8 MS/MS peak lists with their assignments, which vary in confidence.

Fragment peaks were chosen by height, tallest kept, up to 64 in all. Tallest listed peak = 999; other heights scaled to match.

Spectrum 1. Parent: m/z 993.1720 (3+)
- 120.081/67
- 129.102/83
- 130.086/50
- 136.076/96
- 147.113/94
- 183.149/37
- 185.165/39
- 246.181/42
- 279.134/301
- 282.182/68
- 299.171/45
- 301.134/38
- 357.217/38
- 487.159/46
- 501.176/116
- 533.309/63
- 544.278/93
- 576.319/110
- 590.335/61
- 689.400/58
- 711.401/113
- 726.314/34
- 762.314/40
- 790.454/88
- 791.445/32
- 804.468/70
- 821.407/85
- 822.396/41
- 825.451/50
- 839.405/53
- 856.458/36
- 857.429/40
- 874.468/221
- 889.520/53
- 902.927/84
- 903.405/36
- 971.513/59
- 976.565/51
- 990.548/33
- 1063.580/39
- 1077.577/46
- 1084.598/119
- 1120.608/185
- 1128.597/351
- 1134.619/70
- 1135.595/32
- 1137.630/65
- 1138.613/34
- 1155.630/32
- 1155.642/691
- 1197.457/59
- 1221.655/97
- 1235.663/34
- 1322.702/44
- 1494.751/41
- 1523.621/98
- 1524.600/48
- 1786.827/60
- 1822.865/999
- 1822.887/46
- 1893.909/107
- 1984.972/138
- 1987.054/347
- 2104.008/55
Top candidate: KTTPPSVYPLAPGC[+71.0371]GDTTGSSVTLGC[+57.0215]LVK
Reliability: leaning
Annotated peaks: 129.102 = y1-H2O, 130.086 = y1-NH3, 136.076 = imm Y, 147.113 = y1, 246.181 = y2, 282.182 = internal-PLA, 501.176 = internal-PGC[+71.0371]GD, 544.278 = internal-PPSVY, 576.319 = y5, 689.400 = y6, 711.401 = b7, 790.454 = y7, 856.458 = b8-H2O, 857.429 = b8-NH3, 874.468 = b8, 889.520 = y8, 902.927 = y18-H2O²⁺, 971.513 = b9, 1063.580 = y10, 1084.598 = b10, 1120.608 = y11, 1137.630 = b11-H2O, 1138.613 = b11-NH3, 1155.642 = b11, 1221.655 = y12, 1235.663 = b12-NH3, 1322.702 = y13, 1494.751 = y15, 1822.865 = y18, 1893.909 = y19

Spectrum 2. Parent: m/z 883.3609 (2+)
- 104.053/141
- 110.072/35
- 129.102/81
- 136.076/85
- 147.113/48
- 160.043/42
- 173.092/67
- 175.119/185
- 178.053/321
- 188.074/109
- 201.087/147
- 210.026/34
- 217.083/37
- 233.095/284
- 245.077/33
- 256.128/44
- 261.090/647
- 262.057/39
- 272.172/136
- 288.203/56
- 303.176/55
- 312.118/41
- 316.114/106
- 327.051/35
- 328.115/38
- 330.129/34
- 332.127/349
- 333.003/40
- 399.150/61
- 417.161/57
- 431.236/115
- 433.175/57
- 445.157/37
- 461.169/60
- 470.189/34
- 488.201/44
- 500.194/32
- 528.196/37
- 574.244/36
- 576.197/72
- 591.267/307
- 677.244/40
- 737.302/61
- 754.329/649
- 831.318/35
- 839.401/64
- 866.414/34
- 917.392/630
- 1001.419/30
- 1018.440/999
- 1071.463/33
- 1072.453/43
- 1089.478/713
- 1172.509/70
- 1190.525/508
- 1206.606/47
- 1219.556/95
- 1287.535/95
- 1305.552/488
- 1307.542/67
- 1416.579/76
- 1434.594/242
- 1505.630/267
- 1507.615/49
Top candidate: MEAEDTATYYC[+57.0215]QQR
Reliability: leaning
Annotated peaks: 104.053 = imm M, 136.076 = imm Y, 173.092 = internal-TA, 175.119 = y1, 201.087 = internal-EA, 217.083 = internal-DT, 233.095 = a2, 245.077 = internal-ED, 261.090 = b2, 303.176 = y2, 312.118 = internal-EAE-H2O, 316.114 = internal-AED, 330.129 = internal-EAE, 332.127 = b3, 417.161 = internal-AEDT, 431.236 = y3, 433.175 = a4, 445.157 = internal-EAED, 461.169 = b4, 574.244 = y4-NH3, 576.197 = b5, 591.267 = y4, 677.244 = b6, 737.302 = y5-NH3, 754.329 = y5, 831.318 = b8-H2O, 917.392 = y6, 1001.419 = y7-NH3, 1018.440 = y7, 1071.463 = y8-H2O, 1072.453 = y8-NH3, 1089.478 = y8, 1172.509 = y9-H2O, 1190.525 = y9, 1287.535 = y10-H2O, 1305.552 = y10, 1416.579 = y11-H2O, 1434.594 = y11, 1505.630 = y12

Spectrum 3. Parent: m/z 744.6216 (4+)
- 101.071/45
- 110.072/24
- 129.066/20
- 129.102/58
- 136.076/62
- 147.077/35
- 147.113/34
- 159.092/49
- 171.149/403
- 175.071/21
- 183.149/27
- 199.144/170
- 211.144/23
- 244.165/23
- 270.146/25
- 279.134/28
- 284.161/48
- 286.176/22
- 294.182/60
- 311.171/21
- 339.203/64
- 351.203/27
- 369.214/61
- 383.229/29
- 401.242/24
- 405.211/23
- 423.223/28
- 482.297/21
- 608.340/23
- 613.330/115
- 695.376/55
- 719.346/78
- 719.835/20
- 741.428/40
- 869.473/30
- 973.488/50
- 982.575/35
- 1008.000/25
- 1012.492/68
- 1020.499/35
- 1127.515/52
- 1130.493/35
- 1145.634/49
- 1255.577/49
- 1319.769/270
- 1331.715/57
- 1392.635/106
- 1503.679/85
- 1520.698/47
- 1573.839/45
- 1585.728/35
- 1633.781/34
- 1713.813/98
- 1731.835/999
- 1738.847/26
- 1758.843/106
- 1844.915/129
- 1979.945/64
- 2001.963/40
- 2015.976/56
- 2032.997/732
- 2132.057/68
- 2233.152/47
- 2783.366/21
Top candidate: SSQSVVH[+57.0215]SNGNTYLEWFLQKPGQSPK
Reliability: doubtful
Annotated peaks: 101.071 = imm Q, 110.072 = imm H, 129.102 = y1-H2O, 136.076 = imm Y, 147.077 = a2, 147.113 = y1, 159.092 = imm W, 175.071 = b2, 244.165 = y2, 613.330 = y6, 741.428 = y7, 869.473 = y8, 982.575 = y9, 1255.577 = b12, 2783.366 = y24-H2O

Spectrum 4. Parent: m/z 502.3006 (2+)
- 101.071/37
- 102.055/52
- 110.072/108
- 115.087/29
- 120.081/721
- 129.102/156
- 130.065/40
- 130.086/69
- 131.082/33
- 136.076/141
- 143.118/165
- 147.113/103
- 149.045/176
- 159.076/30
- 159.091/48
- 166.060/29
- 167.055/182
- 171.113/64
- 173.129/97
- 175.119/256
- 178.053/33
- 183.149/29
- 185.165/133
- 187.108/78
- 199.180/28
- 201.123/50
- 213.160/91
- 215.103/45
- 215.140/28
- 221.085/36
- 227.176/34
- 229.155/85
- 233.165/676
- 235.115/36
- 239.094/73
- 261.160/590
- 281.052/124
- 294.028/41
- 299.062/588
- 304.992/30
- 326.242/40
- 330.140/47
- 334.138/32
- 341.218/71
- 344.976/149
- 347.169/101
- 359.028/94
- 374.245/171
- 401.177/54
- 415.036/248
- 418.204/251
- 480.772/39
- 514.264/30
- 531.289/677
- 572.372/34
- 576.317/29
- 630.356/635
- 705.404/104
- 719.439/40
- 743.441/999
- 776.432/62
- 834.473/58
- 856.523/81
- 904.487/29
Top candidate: FLLVLAGDR
Reliability: leaning
Annotated peaks: 120.081 = imm F, 175.119 = y1, 185.165 = internal-LV-CO, 199.180 = internal-LL-CO, 213.160 = internal-LV, 227.176 = internal-LL, 233.165 = a2, 261.160 = b2, 326.242 = internal-LLV, 330.140 = y3-NH3, 341.218 = internal-VLAG, 347.169 = y3, 374.245 = b3, 401.177 = y4-NH3, 418.204 = y4, 514.264 = y5-NH3, 531.289 = y5, 630.356 = y6, 743.441 = y7, 856.523 = y8

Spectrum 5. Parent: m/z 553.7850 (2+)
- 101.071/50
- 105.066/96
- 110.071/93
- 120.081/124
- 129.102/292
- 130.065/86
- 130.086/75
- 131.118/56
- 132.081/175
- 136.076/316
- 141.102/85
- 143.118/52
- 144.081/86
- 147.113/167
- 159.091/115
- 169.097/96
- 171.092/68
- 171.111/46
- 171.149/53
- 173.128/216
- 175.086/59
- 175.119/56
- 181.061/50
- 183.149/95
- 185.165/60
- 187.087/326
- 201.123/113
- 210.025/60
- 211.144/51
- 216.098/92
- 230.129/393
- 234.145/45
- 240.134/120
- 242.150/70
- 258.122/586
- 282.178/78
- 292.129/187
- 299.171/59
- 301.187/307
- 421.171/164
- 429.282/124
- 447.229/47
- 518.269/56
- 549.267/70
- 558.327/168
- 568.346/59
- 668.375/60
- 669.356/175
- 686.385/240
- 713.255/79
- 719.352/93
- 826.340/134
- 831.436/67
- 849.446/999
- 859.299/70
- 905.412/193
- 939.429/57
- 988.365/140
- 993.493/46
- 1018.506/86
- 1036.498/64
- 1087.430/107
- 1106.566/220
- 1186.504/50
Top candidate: AWYQEKPGK
Reliability: confident
PTMs: none
Monoisotopic mass: 1105.5556 Da
Annotated peaks: 101.071 = imm Q, 129.102 = y1-H2O, 130.086 = y1-NH3, 136.076 = imm Y, 147.113 = y1, 159.091 = imm W, 230.129 = a2, 258.122 = b2, 292.129 = internal-YQ, 301.187 = y3, 421.171 = internal-YQE, 429.282 = y4, 518.269 = y8²⁺, 549.267 = internal-YQEK, 558.327 = y5, 668.375 = y6-H2O, 669.356 = y6-NH3, 686.385 = y6, 831.436 = y7-H2O, 849.446 = y7, 1018.506 = y8-NH3, 1106.566 = parent

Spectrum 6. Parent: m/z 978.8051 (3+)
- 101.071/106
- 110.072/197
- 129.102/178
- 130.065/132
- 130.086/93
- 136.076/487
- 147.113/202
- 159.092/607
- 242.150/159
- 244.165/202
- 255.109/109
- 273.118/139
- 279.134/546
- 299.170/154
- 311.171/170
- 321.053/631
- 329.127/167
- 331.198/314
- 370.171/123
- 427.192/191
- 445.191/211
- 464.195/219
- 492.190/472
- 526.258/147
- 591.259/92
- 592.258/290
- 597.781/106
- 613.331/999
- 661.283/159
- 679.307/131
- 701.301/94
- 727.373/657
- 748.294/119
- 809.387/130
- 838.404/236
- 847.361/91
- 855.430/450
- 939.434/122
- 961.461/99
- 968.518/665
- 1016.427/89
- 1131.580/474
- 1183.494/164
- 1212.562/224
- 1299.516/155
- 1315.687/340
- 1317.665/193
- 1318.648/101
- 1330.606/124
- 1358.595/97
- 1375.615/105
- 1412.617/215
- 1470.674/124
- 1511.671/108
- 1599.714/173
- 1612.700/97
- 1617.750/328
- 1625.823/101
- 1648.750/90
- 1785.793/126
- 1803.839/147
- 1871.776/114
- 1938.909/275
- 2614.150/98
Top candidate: SSQSIVHSNGNTYLEWYLQNPGQSPK
Reliability: tentative
Annotated peaks: 101.071 = imm Q, 110.072 = imm H, 129.102 = y1-H2O, 130.086 = y1-NH3, 136.076 = imm Y, 147.113 = y1, 159.092 = imm W, 242.150 = internal-LQ, 244.165 = y2, 255.109 = internal-GNT-H2O, 273.118 = internal-GNT, 331.198 = y3, 370.171 = internal-PGQS, 597.781 = b12-H2O²⁺, 613.331 = y6, 679.307 = b13-H2O²⁺, 727.373 = y7, 809.387 = b15²⁺, 838.404 = y8-NH3, 855.430 = y8, 968.518 = y9, 1131.580 = y10, 1212.562 = b12, 1317.665 = y11, 1358.595 = b13-NH3, 1375.615 = b13, 1617.750 = b15, 1803.839 = b16

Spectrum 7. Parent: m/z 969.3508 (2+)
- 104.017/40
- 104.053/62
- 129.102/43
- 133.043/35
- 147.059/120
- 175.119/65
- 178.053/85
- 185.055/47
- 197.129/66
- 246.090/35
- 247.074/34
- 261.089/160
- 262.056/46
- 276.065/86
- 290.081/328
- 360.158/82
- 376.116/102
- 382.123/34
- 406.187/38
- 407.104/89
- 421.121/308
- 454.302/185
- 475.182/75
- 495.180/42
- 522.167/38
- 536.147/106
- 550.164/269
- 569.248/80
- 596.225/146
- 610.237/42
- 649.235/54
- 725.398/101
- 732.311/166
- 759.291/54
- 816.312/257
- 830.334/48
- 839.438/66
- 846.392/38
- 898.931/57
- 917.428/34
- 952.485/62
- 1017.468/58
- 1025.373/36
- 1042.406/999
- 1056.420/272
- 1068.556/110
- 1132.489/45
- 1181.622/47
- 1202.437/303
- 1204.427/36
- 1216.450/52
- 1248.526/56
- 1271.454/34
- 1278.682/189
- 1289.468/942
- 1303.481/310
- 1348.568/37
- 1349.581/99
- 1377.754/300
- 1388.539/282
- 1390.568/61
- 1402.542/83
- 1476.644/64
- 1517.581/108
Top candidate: unidentified

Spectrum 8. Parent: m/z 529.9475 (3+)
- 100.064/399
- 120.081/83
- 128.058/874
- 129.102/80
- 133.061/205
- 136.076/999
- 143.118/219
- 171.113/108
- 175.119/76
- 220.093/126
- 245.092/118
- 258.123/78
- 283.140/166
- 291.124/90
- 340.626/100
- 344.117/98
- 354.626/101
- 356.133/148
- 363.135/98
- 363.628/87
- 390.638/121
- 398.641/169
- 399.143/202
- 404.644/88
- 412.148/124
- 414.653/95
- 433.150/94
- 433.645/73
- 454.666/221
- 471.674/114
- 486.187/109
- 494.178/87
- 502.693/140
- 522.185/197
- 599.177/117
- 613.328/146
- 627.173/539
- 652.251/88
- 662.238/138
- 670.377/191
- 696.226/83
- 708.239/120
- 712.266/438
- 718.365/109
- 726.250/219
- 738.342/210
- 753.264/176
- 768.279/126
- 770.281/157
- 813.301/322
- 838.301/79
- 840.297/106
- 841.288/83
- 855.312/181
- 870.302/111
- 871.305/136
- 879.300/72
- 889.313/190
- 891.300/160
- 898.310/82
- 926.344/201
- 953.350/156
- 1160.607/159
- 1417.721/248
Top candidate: unknown

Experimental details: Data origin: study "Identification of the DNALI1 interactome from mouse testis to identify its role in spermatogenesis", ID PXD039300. Organism of origin: Mus musculus. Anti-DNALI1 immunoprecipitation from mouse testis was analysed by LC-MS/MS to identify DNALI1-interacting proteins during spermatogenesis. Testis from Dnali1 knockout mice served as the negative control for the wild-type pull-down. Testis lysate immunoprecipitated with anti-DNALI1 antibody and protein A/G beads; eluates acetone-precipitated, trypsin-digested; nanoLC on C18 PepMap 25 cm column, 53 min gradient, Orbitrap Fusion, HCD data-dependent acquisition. Protease: trypsin. Note that fragments of known charge are reported as if singly charged.